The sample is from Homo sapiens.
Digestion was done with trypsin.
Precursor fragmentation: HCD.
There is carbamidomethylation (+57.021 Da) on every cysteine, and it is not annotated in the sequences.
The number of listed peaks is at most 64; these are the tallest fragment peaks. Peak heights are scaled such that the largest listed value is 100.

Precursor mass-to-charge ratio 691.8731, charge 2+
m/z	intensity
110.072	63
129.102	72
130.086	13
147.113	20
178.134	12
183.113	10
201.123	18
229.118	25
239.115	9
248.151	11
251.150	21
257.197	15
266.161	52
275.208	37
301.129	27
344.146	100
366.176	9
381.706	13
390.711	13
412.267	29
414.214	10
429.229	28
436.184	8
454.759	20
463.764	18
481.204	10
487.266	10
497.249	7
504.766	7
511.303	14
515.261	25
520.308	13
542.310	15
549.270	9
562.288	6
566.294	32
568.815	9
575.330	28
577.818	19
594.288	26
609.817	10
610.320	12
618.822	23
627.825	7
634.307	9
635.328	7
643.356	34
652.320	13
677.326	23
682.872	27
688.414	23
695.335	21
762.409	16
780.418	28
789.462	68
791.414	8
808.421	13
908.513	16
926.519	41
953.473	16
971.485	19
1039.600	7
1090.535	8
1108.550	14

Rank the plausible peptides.
1) LDDLHTLYHKK	99%

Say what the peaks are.
344.15 b3 | 129.10 y1-H2O | 789.46 y6 | 110.07 imm H | 266.16 internal-HK | 926.52 y7 | 275.21 y2 | 566.29 a5 | 412.27 y3 | 575.33 y4 | 301.13 internal-YH | 682.87 precursor-H2O(2+) | 594.29 b5 | 515.26 internal-HTLY | 229.12 b2 | 618.82 b10(2+) | 688.41 y5 | 677.33 b6-H2O | 695.34 b6 | 251.15 internal-LH | 454.76 y7-H2O(2+) | 147.11 y1 | 577.82 y9(2+) | 971.49 b8 | 463.76 y7(2+) | 201.12 a2 | 953.47 b8-H2O | 908.51 y7-H2O | 542.31 internal-LYHK | 257.20 y2-H2O | 511.30 y8-H2O(2+) | 1108.55 b9 | 808.42 b7 | 130.09 y1-NH3 | 520.31 y8(2+) | 610.32 b10-H2O(2+)+i | 414.21 internal-LYH | 609.82 b10-H2O(2+) | 481.20 internal-DDLH | 366.18 internal-DLH | 239.12 internal-HT | 568.82 y9-H2O(2+) | 1090.54 b9-H2O | 635.33 y10(2+) | 1039.60 y8